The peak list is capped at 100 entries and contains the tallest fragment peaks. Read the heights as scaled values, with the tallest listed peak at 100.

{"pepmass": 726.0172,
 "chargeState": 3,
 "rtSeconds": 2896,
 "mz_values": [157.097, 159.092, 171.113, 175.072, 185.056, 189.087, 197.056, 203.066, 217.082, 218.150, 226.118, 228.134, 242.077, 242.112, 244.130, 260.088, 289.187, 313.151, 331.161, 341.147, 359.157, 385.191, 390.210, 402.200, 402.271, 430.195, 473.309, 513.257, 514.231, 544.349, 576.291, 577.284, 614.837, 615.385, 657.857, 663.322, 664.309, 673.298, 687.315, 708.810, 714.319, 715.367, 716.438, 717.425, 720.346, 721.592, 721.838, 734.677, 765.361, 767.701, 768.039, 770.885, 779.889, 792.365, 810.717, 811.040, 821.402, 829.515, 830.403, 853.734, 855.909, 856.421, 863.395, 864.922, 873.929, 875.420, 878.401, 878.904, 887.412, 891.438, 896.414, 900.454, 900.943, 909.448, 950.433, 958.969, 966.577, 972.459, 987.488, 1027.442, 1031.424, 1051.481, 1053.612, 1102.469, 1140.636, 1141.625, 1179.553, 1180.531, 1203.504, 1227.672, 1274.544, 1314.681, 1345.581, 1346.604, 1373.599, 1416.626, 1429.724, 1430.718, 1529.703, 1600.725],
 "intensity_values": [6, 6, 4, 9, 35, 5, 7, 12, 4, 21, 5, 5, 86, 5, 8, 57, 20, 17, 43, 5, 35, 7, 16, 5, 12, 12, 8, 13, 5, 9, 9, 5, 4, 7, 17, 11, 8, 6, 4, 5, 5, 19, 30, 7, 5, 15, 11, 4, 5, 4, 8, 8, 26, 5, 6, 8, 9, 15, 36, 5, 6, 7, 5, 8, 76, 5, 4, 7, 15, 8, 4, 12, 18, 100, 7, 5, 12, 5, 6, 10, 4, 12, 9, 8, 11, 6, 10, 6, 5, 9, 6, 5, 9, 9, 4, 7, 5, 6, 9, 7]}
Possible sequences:
* DSGVASTEDSSSSHITAAALAAK: 99%
PTMs: none | Formula: C88H146N26O38 | Precursor error: +0.3 ppm | Matched intensity: 67% | Cleavages seen: 20 of 22 | Species: Mus musculus | Neutral mass: 2175.030 Da | Residues the ladder does not order: D1-S2, A22-K23
Peak identities: 218.150 y(2), 289.187 y(3), 402.271 y(4), 473.309 y(5), 544.349 y(6), 615.385 y(7), 716.438 y(8), 829.515 y(9), 966.577 y(10), 1053.612 y(11), 1140.636 y(12), 1227.672 y(13), 657.857 y(14)++, 1429.724 y(15), 715.367 y(15)++, 779.889 y(16)++, 830.403 y(17)++, 873.929 y(18)++, 909.448 y(19)++, 987.488 y(21)++, 203.066 b(2), 260.088 b(3), 359.157 b(4), 430.195 b(5), 770.885 y(16)-H2O++, 821.402 y(17)-H2O++, 864.922 y(18)-H2O++, 900.454 y(19)-H2O++, 900.943 y(19)-NH3++, 185.056 b(2)-H2O, 242.077 b(3)-H2O, 341.147 b(4)-H2O, 175.072 a(2), 331.161 a(4), 402.200 a(5), 720.346 precursor-NH3+++, 157.097 internal GV, 171.113 internal VA, 189.087 internal ST, 226.118 internal SGV-H2O, 228.134 internal GVA, 244.130 internal SGV, 1430.718 y(15) isotope

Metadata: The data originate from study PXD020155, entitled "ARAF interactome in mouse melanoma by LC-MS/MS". The sample was sourced from Mus musculus. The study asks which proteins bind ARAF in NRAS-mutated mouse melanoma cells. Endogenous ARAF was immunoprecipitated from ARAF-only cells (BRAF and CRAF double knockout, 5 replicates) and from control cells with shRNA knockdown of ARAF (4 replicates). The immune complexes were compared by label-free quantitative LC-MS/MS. Recorded for this sample: strain: NRAS-mutated mouse melanoma cells; material: cultured melanoma cells; medium: HAM F-12 with 10% fetal bovine serum; extract: anti-ARAF immunoprecipitation, on-bead tryptic digest. Enzymatic digestion was performed using trypsin. The fragmentation method was HCD, and the measurements were made on Q Exactive HF-X.